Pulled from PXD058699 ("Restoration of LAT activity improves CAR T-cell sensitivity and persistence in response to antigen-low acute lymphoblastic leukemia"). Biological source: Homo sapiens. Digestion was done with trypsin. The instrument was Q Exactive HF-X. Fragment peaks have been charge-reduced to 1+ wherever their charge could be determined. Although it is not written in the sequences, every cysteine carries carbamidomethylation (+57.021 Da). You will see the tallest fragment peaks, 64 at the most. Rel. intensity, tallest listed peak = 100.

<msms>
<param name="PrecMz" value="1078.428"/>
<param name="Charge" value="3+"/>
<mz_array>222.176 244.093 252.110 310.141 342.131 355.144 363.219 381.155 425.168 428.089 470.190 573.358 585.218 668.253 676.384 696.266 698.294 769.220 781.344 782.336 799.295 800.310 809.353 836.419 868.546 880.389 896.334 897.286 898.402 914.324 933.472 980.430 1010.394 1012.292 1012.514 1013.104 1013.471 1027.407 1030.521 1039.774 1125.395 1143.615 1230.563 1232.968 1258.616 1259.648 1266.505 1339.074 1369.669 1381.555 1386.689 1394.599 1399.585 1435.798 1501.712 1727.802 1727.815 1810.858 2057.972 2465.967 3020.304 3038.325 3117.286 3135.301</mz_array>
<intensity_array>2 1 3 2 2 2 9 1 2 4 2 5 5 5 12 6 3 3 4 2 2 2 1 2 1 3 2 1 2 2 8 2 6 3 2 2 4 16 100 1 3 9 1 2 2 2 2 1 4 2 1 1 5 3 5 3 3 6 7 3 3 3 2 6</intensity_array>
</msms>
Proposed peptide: EGHSLEM(ox)ENENLVENGADSDEDDNS(ph)FLK
Est. probability: 0.35
Could also be: EGHSLEM(ox)ENENLVENGADS(ph)DEDDNSFLK - 0.25; another sequence or form - 0.40
The site of the modification is ambiguous.
Ion assignments (best match): 800.310 (b7), 1027.407 (b19-H2O++), 1266.505 (y11-H3PO4), 1381.555 (b12-H2O), 1399.585 (b12)